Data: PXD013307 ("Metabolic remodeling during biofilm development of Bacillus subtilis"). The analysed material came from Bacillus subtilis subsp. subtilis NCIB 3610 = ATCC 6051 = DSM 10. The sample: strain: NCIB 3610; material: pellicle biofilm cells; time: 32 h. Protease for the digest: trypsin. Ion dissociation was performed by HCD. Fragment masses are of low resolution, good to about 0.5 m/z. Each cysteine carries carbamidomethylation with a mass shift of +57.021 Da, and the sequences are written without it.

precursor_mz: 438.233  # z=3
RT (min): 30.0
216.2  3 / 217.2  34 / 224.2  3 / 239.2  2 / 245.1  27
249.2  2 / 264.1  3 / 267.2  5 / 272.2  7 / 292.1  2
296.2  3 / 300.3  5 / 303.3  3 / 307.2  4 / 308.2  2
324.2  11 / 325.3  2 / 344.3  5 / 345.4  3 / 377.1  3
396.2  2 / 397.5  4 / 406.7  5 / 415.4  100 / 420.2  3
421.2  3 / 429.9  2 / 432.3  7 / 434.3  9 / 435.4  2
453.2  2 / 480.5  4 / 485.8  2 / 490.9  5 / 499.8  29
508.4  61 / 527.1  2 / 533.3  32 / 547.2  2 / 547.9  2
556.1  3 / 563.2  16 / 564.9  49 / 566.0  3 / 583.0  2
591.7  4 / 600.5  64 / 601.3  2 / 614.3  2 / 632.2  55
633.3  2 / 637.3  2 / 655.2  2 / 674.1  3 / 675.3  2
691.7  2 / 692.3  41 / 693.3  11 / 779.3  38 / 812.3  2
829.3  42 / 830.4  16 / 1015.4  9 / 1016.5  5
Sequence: LALWHEEMKR
How sure: firm, 99%
Modified residues: none
Chemical formula: C59H93N17O15S
Monoisotopic mass: 1311.6758 Da
Matched intensity: 55%
Bond coverage: 8 of 9
Protein: Adenylosuccinate lyase (purB, P12047)
Location: 154-163
Protein's organism: Bacillus subtilis
Ion assignments: 303.3: y2, 434.3: y3, 563.2: y4, 692.3: y5, 829.3: y6, 415.4: y6(2+), 1015.4: y7, 508.4: y7(2+), 564.9: y8(2+), 600.5: y9(2+), 812.3: y6-NH3, 435.4: y3 13C, 693.3: y5 13C, 830.4: y6 13C, 1016.5: y7 13C